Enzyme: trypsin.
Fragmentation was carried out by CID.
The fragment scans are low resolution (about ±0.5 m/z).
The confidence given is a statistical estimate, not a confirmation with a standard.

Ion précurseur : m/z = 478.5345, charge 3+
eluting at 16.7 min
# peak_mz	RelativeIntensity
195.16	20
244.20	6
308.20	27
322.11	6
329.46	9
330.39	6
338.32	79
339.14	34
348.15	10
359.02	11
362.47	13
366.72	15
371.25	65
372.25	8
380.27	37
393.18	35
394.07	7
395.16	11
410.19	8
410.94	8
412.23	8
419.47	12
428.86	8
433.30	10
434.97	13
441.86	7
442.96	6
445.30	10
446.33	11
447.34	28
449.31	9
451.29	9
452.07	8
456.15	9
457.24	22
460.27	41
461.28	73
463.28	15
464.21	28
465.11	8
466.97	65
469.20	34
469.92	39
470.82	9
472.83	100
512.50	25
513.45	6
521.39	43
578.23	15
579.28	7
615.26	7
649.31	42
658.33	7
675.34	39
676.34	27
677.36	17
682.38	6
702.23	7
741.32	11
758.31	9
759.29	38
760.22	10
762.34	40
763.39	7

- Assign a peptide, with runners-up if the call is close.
  #1 DAHSGM(+15.99)SGPNAAM(+15.99)R | 99%

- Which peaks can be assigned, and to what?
  322.11 y2 +M(+15.99)R
393.18 y3 +A
464.21 y4 +A
578.23 y5 +N
675.34 y6 +P
338.32 y6^2+
366.72 y7^2+ +G
410.19 y8^2+ +S
308.20 b6^2+
702.23 b7 +S
759.29 b8 +G
380.27 b8^2+
428.86 b9^2+ +P
521.39 b11^2+ +NA
658.33 y6-17
371.25 b8-18^2+
512.50 y10^2+ or b11-18^2+
472.83 prec-18^3+
394.07 y3 isotope
465.11 y4 isotope
579.28 y5 isotope
760.22 b8 isotope

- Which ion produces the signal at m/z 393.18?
  At m/z 393.18 the ion is y3, which denotes the last 3 residues (AMR), charge 1+.